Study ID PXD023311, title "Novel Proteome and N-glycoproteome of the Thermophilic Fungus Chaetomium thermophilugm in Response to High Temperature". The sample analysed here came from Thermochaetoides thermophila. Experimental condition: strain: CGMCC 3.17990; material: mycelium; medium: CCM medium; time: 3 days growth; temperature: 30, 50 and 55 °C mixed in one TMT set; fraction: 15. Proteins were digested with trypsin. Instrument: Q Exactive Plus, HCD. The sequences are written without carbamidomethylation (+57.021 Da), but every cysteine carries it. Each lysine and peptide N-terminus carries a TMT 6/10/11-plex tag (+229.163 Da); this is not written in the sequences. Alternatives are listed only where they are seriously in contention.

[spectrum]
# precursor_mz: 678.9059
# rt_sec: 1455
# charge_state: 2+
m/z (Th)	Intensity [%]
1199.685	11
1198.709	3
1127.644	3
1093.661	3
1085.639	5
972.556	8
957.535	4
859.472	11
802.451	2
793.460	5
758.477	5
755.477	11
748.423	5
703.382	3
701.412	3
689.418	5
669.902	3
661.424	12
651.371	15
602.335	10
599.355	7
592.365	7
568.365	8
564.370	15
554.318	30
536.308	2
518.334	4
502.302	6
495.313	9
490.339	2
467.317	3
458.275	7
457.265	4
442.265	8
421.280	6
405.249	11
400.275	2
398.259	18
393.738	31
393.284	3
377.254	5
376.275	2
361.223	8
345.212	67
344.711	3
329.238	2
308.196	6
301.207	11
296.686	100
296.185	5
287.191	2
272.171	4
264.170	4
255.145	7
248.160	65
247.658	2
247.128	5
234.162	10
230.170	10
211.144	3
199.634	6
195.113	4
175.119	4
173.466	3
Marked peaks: {"175.119": "y1", "272.171": "y2", "755.477": "y7", "957.535": "y9", "287.191": "b1", "400.275": "b2", "602.335": "b4", "703.382": "b5", "802.451": "b6", "859.472": "b7", "972.556": "b8", "1085.639": "b9", "255.145": "y2-NH3", "669.902": "prec-H2O++", "230.170": "tag ion"}
Best hit: GISDTVGLLPR (confidence 90%)
Formula: C57[13C]4H106N15[15N]O18 | Intensity explained: 13% | Bond coverage: 9 of 10 | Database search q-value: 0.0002 | Protein match: Alpha-mannosidase (CTHT_0067100, G0SGP6) | Protein's organism: Chaetomium thermophilum | Observed mass: 1355.797 Da